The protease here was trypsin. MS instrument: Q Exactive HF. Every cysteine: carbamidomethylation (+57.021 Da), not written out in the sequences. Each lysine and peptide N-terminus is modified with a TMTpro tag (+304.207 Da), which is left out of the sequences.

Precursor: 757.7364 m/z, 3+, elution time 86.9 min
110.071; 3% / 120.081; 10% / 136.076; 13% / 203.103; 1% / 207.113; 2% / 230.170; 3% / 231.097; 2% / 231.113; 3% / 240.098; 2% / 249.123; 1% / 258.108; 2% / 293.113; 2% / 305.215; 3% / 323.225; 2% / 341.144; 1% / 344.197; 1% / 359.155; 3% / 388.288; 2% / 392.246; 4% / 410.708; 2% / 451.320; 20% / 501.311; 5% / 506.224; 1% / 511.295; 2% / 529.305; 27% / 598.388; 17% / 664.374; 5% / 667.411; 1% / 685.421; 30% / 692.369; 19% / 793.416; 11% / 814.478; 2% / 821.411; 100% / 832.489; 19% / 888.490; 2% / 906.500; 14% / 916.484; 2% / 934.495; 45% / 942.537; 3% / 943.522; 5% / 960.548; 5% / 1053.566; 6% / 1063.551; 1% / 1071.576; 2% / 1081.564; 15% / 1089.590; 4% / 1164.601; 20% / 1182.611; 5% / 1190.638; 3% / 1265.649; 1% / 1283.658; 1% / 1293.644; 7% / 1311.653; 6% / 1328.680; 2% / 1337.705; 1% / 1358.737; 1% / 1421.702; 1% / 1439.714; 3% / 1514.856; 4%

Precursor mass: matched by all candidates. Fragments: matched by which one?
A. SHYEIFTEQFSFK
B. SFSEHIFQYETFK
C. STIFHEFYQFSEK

Best fit: A

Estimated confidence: high, 99%
Assignments:
451.320 y1
598.388 y2
685.421 y3
832.489 y4
960.548 y5
1089.590 y6
1190.638 y7
1337.705 y8
392.246 b1
529.305 b2
692.369 b3
821.411 b4
934.495 b5
1081.564 b6
1182.611 b7
1311.653 b8
1439.714 b9
667.411 y3-H2O
814.478 y4-H2O
942.537 y5-H2O
943.522 y5-NH3
1071.576 y6-H2O
511.295 b2-H2O
916.484 b5-H2O
1063.551 b6-H2O
1164.601 b7-H2O
1293.644 b8-H2O
1421.702 b9-H2O
501.311 a2
664.374 a3
793.416 a4
906.500 a5
1053.566 a6
1283.658 a8
203.103 int. TE-CO
231.097 int. TE
231.113 int. FT-H2O
240.098 int. EQ-H2O
249.123 int. FT
258.108 int. EQ
293.113 int. YE
341.144 int. TEQ-H2O
359.155 int. TEQ
506.224 int. FTEQ
110.071 immonium H
120.081 immonium F
136.076 immonium Y
305.215 whole tag